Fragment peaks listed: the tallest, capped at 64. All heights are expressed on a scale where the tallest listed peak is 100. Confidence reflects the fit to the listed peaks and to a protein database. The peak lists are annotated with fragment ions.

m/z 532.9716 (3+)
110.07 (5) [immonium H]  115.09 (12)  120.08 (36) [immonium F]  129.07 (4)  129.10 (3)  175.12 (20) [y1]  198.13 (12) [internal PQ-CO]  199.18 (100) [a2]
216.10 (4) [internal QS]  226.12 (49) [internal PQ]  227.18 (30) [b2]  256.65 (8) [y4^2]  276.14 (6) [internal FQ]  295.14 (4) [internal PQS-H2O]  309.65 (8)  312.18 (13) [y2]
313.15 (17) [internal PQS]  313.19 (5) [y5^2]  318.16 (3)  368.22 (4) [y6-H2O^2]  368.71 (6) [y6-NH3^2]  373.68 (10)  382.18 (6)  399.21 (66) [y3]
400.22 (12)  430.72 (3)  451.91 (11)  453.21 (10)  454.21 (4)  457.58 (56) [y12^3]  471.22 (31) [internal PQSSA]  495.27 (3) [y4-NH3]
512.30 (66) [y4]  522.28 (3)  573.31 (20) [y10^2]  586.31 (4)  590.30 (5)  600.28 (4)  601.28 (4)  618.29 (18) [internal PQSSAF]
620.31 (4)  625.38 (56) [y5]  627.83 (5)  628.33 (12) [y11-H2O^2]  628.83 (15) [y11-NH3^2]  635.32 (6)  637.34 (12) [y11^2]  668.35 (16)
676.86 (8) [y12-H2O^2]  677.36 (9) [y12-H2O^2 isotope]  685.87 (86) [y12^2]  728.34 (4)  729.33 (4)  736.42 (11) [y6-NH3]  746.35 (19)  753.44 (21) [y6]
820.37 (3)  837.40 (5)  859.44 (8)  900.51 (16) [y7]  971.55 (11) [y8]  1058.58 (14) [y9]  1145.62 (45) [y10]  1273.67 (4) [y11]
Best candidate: LLPQSSAFQLLSHR - almost certain
Modified residues: none; Elemental formula: C72H117N21O20; Monoisotopic mass: 1595.8784 Da; Precursor mass error: +9.1 ppm; Bond coverage: 12 of 13; Taxon: Homo sapiens; Residues the ladder does not order: none

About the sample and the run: Taxonomy: Homo sapiens. These are HCD spectra.